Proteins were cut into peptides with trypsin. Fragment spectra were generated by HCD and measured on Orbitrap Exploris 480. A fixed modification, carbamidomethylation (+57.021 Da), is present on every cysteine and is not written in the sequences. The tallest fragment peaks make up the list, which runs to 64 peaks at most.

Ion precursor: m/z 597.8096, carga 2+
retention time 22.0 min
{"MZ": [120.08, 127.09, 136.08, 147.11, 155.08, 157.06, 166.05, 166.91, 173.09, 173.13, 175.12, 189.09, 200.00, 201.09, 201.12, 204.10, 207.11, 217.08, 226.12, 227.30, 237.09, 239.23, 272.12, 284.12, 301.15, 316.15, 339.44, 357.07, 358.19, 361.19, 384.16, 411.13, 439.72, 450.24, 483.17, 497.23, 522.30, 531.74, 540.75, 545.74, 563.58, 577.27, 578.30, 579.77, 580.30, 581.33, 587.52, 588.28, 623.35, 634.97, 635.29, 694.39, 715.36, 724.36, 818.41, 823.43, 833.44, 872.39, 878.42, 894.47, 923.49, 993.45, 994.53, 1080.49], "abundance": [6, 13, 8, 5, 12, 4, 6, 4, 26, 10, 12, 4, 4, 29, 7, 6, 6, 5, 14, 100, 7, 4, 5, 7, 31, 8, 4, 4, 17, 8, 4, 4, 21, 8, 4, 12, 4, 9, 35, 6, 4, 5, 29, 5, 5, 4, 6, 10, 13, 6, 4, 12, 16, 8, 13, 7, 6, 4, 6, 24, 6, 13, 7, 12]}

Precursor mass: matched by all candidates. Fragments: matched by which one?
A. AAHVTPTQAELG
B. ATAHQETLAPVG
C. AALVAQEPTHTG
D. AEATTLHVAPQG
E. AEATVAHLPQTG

The peptide is AEATTLHVAPQG (D). b and y ions that find a matching peak: 1 for A, 1 for B, 0 for C, 9 for D and 4 for E.

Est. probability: 99%
Annotation:
* 204.10 = y2
* 301.15 = y3
* 923.49 = y9
* 994.53 = y10
* 201.09 = b2
* 272.12 = b3
* 724.36 = b7
* 823.43 = b8
* 894.47 = b9
* 284.12 = y3-NH3
* 173.09 = a2